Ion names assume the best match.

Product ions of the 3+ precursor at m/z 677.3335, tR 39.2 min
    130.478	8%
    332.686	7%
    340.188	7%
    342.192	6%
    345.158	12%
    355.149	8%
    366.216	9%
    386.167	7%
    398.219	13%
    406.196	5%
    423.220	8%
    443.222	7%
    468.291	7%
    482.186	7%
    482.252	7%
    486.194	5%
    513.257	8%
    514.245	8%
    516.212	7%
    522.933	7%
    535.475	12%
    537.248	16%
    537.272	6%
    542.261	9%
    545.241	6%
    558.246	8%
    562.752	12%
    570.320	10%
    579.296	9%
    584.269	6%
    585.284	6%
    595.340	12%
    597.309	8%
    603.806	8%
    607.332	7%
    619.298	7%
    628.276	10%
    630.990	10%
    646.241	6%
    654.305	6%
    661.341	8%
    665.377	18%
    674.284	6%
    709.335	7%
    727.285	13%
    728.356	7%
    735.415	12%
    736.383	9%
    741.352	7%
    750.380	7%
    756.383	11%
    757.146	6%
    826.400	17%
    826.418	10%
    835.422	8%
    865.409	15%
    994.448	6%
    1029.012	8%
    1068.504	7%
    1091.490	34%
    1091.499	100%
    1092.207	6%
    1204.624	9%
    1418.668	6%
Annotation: y7+ at 750.380; y8+ at 865.409; y9+ at 994.448; y10+ at 1091.499; b5+ at 482.252; b6+ at 595.340; b8+ at 826.418; y6-H2O+ at 661.341; y10-H2O++ at 537.248; y13-H2O++ at 709.335; int(LPE) at 340.188; int(AIC[Carbamidomethyl]) at 345.158; int(DAQA) at 386.167
First choice: VVDPAIC[Carbamidomethyl]ALPEDAQADFAK
Est. probability: 90%
Close rivals: none in contention
Mods: carbamidomethylation on C7; Chemical formula: C89H140N22O30S; Calculated mass: 2028.9826 Da; Explained intensity: 32%; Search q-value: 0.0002

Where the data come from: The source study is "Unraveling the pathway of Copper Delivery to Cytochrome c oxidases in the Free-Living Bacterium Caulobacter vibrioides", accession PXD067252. In terms of species, the sample is from Caulobacter vibrioides NA1000. Recorded for this sample: strain: NA1000; material: whole cells. The protein sample was treated with trypsin for digestion. The instrument in this experiment was timsTOF Pro.